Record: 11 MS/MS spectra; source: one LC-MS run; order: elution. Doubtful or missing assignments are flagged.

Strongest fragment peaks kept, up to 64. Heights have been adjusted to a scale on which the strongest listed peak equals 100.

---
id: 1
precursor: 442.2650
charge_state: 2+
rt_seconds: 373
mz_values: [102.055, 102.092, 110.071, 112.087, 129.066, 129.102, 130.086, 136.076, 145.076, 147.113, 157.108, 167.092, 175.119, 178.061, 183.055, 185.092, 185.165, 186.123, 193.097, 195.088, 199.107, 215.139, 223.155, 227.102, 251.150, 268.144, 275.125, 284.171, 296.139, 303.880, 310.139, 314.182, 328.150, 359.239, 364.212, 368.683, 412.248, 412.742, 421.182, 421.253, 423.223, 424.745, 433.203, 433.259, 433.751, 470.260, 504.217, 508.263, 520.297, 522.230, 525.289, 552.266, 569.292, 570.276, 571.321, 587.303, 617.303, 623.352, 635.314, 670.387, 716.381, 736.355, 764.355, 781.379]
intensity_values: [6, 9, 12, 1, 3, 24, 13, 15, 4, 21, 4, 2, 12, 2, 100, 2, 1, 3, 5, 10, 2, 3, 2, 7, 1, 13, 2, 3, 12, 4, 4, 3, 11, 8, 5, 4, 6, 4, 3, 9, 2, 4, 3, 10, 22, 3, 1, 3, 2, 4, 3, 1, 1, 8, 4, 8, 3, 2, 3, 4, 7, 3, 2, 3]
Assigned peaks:
- 112.087: R-NH3 immonium
- 157.108: y1-H2O
- 175.119: y1
- 359.239: y3
- 364.212: y6 2+
- 433.259: prec-H2O 2+
- 433.751: prec-NH3 2+
- 508.263: b4-NH3
- 525.289: b4
- 571.321: y5
Candidate: RRPDALR
How sure: 25%
Competing matches: RRPDAIR, 25%

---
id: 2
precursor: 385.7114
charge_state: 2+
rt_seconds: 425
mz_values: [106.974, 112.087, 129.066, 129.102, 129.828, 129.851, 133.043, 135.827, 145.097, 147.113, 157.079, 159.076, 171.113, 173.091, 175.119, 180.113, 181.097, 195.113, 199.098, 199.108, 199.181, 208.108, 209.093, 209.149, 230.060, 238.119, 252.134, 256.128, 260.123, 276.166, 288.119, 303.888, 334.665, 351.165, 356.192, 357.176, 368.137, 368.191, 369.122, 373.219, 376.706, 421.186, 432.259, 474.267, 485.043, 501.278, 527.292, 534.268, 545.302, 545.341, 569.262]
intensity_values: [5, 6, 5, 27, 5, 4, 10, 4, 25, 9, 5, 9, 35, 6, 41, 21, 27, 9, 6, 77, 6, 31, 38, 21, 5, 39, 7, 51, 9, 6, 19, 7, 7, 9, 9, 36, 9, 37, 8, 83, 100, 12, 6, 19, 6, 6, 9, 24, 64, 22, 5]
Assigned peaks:
- 112.087: R-NH3 immonium
- 175.119: y1
- 208.108: b2-H2O
- 209.093: b2-NH3
- 276.166: y2
- 356.192: y3-NH3
- 373.219: y3
- 376.706: prec-H2O 2+
- 474.267: y4
- 527.292: y5-H2O
- 545.302: y5
Candidate: QPATPTR
How sure: 90%
Formula: C32H55N11O11

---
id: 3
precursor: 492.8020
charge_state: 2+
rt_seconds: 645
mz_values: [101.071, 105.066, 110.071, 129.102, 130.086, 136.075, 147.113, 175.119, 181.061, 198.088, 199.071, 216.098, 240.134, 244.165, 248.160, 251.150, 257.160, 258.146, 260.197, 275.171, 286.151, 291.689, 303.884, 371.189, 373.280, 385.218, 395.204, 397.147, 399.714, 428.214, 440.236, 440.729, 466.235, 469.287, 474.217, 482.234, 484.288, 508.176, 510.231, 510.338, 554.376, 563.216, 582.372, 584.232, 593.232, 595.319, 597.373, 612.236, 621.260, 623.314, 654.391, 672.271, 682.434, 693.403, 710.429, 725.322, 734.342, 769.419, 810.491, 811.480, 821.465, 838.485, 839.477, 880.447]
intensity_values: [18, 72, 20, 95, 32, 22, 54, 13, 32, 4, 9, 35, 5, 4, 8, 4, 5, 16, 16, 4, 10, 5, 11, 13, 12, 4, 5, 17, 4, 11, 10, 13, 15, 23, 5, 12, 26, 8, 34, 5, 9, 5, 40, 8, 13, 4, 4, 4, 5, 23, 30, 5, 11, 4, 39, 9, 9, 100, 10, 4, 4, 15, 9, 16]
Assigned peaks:
- 101.071: Q immonium
- 129.102: y1-H2O
- 130.086: y1-NH3
- 147.113: y1
- 257.160: y2-H2O
- 258.146: y2-NH3
- 275.171: y2
- 291.689: b5 2+
- 385.218: y3-H2O
- 469.287: b4
- 484.288: prec-NH3 2+
- 554.376: a5
- 582.372: b5
- 682.434: a6
- 693.403: b6-NH3
- 710.429: b6
- 810.491: a7
- 821.465: b7-NH3
- 838.485: b7
Candidate: RQLALQQK
How sure: 70%
Apparently also in the isolation window: SQDGSHLLK, charge 2, m/z 492.76; its peaks: b2 216.098, y2 260.197, y3 373.280, y4 510.338, y5 597.373, b6 612.236, y6 654.391, b7 725.322, y7 769.419

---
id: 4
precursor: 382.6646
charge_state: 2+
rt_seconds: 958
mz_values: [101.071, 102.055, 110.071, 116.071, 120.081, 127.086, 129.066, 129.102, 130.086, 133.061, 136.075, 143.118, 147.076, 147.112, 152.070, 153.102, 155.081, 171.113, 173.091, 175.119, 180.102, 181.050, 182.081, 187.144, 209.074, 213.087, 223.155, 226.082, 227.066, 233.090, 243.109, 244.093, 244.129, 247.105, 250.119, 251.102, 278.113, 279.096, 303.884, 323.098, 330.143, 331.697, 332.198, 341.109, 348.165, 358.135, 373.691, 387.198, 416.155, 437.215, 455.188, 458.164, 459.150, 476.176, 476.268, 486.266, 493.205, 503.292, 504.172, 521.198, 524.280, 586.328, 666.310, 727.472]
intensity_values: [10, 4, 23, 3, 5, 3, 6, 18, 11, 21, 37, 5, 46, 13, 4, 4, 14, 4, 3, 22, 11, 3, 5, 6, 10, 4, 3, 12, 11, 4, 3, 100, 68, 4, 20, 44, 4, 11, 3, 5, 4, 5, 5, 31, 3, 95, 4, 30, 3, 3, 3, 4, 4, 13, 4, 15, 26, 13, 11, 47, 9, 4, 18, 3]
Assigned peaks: no ion series assigned
Candidate: no confident match

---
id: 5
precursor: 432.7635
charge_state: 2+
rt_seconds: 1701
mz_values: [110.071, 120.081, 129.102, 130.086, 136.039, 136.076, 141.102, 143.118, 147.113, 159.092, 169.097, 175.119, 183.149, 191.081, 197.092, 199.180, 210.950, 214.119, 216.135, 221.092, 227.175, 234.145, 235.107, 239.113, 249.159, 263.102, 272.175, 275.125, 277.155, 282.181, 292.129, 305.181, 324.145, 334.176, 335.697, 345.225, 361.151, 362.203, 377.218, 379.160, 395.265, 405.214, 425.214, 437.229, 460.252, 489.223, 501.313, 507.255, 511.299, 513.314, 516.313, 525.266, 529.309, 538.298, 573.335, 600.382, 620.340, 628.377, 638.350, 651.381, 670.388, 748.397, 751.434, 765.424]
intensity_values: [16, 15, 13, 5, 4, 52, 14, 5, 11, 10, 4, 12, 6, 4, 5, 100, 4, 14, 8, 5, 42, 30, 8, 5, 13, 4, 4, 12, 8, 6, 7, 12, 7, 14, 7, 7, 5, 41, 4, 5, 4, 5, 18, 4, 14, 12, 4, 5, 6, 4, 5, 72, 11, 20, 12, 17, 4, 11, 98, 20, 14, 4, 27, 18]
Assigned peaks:
- 129.102: y1-H2O
- 130.086: y1-NH3
- 136.076: Y immonium
- 147.113: y1
- 199.180: a2
- 227.175: b2
- 249.159: internal-LY-CO
- 277.155: internal-LY
- 361.151: internal-YSQ-H2O
- 362.203: y3
- 379.160: internal-YSQ
- 507.255: y4-H2O
- 525.266: y4
- 620.340: y5-H2O
- 638.350: y5
- 751.434: y6
Candidate: LLLYSQK
How sure: 75%
Competing matches: LLLSYGAK, 5%

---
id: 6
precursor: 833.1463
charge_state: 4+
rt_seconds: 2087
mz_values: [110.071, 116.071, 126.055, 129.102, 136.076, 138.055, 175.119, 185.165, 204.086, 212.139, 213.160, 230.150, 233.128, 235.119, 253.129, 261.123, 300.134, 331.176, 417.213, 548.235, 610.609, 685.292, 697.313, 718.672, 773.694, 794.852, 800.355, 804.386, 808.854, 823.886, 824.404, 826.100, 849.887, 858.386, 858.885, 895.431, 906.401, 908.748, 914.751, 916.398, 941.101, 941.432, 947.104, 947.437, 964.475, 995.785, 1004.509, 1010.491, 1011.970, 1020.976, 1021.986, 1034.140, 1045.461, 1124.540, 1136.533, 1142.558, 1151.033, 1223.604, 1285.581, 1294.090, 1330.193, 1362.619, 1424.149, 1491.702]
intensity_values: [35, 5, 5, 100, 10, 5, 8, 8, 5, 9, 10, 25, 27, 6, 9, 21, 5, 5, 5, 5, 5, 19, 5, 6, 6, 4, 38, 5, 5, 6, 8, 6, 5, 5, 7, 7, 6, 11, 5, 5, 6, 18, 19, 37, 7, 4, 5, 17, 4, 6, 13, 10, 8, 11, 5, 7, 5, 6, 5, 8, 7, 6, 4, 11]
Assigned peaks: no ion series assigned
Candidate: unknown

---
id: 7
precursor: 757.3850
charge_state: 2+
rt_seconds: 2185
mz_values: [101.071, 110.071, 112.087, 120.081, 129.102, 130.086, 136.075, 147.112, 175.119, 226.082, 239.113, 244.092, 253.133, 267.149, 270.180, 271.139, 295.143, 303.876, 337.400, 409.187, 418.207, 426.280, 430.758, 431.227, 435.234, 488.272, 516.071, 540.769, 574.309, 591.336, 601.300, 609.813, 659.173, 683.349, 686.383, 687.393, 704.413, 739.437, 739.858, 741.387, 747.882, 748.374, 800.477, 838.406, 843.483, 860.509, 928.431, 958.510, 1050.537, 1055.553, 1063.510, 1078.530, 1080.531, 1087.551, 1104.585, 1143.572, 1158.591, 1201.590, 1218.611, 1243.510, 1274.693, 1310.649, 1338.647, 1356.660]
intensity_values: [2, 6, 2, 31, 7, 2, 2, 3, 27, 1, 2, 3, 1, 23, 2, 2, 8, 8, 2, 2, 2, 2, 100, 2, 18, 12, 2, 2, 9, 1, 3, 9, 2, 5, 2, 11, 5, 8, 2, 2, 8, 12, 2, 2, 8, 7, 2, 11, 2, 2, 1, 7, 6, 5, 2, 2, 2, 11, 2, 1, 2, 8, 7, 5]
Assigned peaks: no ion series assigned
Candidate: unknown

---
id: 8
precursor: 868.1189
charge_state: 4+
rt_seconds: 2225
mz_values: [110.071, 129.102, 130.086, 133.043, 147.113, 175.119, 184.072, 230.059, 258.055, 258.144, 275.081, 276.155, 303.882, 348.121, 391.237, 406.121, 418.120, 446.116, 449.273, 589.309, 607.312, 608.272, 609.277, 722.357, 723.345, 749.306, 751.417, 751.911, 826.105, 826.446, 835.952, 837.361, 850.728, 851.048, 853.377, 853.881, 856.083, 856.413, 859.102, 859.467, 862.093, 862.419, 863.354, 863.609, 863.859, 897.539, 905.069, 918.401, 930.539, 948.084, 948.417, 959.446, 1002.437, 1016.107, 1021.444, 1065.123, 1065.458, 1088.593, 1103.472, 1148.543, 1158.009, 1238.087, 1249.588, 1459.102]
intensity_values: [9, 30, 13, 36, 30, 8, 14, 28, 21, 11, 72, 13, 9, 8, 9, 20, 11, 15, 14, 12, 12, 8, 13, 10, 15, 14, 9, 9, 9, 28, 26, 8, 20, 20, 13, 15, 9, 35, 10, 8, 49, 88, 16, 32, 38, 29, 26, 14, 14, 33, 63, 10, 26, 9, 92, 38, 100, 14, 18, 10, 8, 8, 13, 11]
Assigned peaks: no ion series assigned
Candidate: unassigned

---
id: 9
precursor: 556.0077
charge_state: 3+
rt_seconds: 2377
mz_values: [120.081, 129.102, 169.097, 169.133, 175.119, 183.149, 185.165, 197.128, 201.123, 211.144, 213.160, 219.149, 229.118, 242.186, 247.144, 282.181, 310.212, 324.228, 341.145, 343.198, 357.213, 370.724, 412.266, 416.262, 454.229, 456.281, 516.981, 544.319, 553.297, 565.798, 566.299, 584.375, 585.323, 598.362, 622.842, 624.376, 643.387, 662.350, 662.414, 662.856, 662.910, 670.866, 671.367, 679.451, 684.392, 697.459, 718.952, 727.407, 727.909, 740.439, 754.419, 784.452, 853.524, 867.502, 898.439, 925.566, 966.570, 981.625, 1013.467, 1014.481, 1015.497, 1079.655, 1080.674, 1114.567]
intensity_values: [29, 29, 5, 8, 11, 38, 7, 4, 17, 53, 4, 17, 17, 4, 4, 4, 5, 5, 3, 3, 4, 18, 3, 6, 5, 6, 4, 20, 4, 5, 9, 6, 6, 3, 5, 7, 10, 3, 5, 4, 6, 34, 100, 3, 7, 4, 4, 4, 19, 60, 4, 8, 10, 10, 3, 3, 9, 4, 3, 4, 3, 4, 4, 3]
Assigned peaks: no ion series assigned
Candidate: not identified
A peptide near this m/z would explain some peaks: FVGDPALVLNDIHKK, charge 3, m/z 555.98; its peaks: b2 247.144, y3 412.266, y6 754.419, y7 867.502, y8 966.570, y9 1079.655

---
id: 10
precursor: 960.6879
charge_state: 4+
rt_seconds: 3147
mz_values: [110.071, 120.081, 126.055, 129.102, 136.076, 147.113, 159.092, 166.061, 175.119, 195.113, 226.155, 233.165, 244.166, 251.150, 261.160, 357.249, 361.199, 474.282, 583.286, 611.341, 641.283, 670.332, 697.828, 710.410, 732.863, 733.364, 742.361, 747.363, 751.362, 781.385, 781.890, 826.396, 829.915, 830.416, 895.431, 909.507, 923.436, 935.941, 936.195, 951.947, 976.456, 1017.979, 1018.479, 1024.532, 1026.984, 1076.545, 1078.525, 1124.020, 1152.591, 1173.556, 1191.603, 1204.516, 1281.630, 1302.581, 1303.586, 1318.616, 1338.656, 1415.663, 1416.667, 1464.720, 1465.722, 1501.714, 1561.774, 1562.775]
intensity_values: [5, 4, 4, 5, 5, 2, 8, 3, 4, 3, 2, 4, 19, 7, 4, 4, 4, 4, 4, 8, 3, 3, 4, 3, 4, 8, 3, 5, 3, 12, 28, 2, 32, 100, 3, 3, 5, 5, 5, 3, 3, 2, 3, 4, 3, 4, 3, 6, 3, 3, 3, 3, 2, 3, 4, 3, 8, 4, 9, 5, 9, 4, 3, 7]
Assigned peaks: no ion series assigned
Candidate: not identified

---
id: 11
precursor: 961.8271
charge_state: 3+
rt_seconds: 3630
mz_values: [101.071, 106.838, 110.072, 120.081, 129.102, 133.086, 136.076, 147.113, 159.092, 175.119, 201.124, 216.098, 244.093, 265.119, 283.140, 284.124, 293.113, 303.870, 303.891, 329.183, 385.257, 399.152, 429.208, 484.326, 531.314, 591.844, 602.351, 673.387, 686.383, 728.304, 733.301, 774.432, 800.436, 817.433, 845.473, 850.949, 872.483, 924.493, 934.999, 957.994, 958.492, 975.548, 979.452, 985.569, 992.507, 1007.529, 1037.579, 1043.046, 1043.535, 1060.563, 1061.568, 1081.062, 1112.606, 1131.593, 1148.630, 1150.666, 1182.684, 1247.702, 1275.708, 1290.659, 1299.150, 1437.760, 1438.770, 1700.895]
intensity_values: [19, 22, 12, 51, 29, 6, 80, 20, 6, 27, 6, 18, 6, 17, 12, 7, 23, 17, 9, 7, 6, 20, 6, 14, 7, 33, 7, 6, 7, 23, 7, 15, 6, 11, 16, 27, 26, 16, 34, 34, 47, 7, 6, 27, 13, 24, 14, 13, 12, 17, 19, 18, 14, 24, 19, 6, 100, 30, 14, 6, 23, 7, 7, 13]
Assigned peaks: no ion series assigned
Candidate: no peptide assigned

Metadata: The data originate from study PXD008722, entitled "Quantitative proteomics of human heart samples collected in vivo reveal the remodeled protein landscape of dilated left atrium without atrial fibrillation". The sample analysed here came from Homo sapiens. Sample conditions: material: right atrium biopsy; clinical group: mitral valve regurgitation; fraction: 5. Enzyme: trypsin. The fragmentation method was HCD, and the measurements were made on Q Exactive.